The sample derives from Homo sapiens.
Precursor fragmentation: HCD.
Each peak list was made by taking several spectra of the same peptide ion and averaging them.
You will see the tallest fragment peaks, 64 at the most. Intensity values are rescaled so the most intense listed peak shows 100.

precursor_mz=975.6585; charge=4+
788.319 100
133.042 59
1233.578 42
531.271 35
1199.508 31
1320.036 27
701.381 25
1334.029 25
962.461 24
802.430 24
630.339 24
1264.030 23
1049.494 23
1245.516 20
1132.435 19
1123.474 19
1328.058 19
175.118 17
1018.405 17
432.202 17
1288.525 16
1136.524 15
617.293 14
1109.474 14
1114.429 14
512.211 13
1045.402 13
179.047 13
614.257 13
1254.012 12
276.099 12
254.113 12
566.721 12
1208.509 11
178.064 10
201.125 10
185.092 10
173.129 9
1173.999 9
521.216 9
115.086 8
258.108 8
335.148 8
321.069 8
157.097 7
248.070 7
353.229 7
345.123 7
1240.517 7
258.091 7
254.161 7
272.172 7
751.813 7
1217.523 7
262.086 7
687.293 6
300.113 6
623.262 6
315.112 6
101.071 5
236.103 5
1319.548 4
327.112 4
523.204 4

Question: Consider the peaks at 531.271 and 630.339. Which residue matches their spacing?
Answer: For a gap of 99.068, the match is valine (V), with residue mass 99.068.

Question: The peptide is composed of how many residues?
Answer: Length: 32 residues.

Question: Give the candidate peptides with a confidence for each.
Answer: RPVC[Carbamidomethyl]C[Carbamidomethyl]DPC[Carbamidomethyl]SLQEGC[Carbamidomethyl]C[Carbamidomethyl]RPITC[Carbamidomethyl]C[Carbamidomethyl]PSSC[Carbamidomethyl]TAVVC[Carbamidomethyl]RP
Conf.: confident, 99%

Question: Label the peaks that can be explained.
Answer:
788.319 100 [b(6)]
133.042 59 [Imm-C(cam)]
1233.578 42 [y(11)]
531.271 35 [y(4)]
1199.508 31 [y(20)²⁺]
1320.036 27 [unknown]
701.381 25 [y(6)]
1334.029 25 [b(21)²⁺]
962.461 24 [y(8)]
802.430 24 [y(7)]
630.339 24 [y(5)]
1264.030 23 [y(21)²⁺]
1049.494 23 [y(9)]
1245.516 20 [b(10)]
1132.435 19 [b(9)]
1123.474 19 [b(18)²⁺]
1328.058 19 [y(22)²⁺]
175.118 17 [unknown]
1018.405 17 [b(16)²⁺]
432.202 17 [y(3)]
1288.525 16 [unknown]
1136.524 15 [y(10)]
617.293 14 [y(11)²⁺]
1109.474 14 [unknown]
1114.429 14 [b(9)-H2O]
512.211 13 [unknown]
1045.402 13 [b(8)]
179.047 13 [unknown]
614.257 13 [b(10)-H2O²⁺]
1254.012 12 [b(20)²⁺]
276.099 12 [unknown]
254.113 12 [unknown]
566.721 12 [b(9)²⁺]
1208.509 11 [unknown]
178.064 10 [unknown]
201.125 10 [internal SL]
185.092 10 [internal PS]
173.129 9 [internal SL-CO]
1173.999 9 [b(19)²⁺]
521.216 9 [unknown]
115.086 8 [unknown]
258.108 8 [internal QE]
335.148 8 [unknown]
321.069 8 [internal C[Carbamidomethyl]C[Carbamidomethyl]]
157.097 7 [internal PS-CO]
248.070 7 [internal C[Carbamidomethyl]S]
353.229 7 [b(3)]
345.123 7 [internal PC[Carbamidomethyl]S]
1240.517 7 [unknown]
258.091 7 [internal PC[Carbamidomethyl]]
254.161 7 [b(2)]
272.172 7 [y(2)]
751.813 7 [b(12)²⁺]
1217.523 7 [a(10)]
262.086 7 [internal TC[Carbamidomethyl]]
687.293 6 [b(11)²⁺]
300.113 6 [unknown]
623.262 6 [b(10)²⁺]
315.112 6 [unknown]
101.071 5 [Imm-Q]
236.103 5 [unknown]
1319.548 4 [y(22)-NH3²⁺]
327.112 4 [internal PC[Carbamidomethyl]S-H2O]
523.204 4 [b(8)²⁺]

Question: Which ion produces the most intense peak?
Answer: m/z 788.319 is assigned as b(6), that is, the first 6 residues (RPVCCD), charge 1+.

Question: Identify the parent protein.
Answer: Keratin-associated protein 2-1 (KRTAP2-1, Q9BYU5), residues 60 to 91; it is shared, with other genes numbering 3.

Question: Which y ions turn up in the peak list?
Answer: y2, y3, y4, y5, y6, y7, y8, y9, y10, y11, y20, y21 and y22.

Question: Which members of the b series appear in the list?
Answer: b2, b3, b6, b8, b9, b10, b11, b12, b16, b18, b19, b20 and b21.